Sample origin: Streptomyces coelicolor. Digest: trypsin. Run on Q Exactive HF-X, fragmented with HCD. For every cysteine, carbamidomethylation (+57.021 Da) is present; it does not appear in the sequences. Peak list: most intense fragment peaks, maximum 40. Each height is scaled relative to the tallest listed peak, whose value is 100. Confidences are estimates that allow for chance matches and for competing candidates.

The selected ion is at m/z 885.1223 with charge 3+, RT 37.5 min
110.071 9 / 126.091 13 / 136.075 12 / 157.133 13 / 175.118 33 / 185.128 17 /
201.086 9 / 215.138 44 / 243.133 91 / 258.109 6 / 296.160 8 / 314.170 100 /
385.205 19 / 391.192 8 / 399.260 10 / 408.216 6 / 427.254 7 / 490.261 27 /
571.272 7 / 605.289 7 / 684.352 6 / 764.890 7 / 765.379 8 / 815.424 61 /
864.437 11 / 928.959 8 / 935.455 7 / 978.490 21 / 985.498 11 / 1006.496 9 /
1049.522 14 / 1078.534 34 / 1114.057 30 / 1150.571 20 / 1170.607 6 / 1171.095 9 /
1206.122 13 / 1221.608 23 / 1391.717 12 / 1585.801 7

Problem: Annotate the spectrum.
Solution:
ion	m/z
imm(H)	110.071
imm(K(ac)-NH3)	126.091
imm(Y)	136.075
internal AL-CO	157.133
y1	175.118
internal AL	185.128
internal EA	201.086
a2	215.138
b2	243.133
internal AGE	258.109
b3-H2O	296.160
b3	314.170
internal EALA	385.205
y3	391.192
a4	399.260
y7^2+	408.216
b4	427.254
y4	490.261
y5	605.289
b7	684.352
y13^2+	764.890
y7	815.424
y16^2+	864.437
y17^2+	928.959
y8	978.490
y18^2+	985.498
y9	1049.522
y20^2+	1078.534
y21^2+	1114.057
y10	1150.571
y23^2+	1206.122
y11	1221.608
y12	1391.717
y14	1585.801

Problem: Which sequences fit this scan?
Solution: IEALAGEIEAAGHK(+42.01)ATAYPLDVTDR [0.99]

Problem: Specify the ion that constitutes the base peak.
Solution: For m/z 314.170, the assignment is b3: the first 3 residues (IEA), charge 1+.

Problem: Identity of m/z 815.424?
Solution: m/z 815.424 corresponds to y7, i.e. the last 7 residues (PLDVTDR), charge 1+.

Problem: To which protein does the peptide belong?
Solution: Oxidoreductase (SCO3298, Q9X890), residues 49 to 73.

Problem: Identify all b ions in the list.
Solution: b2, b3, b4 and b7.